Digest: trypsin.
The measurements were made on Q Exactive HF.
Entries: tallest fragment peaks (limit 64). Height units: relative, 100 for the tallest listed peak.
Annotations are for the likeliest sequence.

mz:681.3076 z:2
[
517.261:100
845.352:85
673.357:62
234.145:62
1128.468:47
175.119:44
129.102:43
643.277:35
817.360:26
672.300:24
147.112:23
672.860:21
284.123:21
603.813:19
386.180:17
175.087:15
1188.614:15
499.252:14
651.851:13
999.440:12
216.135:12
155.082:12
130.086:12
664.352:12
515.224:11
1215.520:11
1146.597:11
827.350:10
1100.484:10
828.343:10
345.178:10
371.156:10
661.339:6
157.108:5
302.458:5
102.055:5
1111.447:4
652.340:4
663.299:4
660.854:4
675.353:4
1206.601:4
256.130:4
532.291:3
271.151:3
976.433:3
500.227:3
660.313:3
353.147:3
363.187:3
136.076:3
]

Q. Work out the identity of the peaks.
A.
102.06,imm E
129.10,y1-H2O+
130.09,y1-NH3+
147.11,y1+
155.08,internal-PG
216.14,y2-H2O+
234.15,y2+
271.15,b2+
284.12,internal-PGE
345.18,y3-H2O+
363.19,y3+
371.16,internal-PGES
386.18,b3+
499.25,y5-H2O+
515.22,b4+
517.26,y5+
643.28,b5+
672.30,parent-H2O++
817.36,a6+
827.35,b6-H2O+
845.35,b6+
976.43,y8+
1111.45,b9-NH3+
1128.47,b9+

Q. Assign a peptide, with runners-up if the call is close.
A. RNDEQW(ox)PGESK [0.90]

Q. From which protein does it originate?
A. Eukaryotic initiation factor 4A (A0A7M7TC19), residues 7 to 17.

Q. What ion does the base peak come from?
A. It is y5+ at m/z 517.261: the last 5 residues (PGESK), charge 1+.

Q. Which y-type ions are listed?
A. y1, y2, y3, y5 and y8.

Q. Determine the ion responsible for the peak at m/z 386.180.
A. At m/z 386.180: b3+, corresponding to the first 3 residues (RND), charge 1+.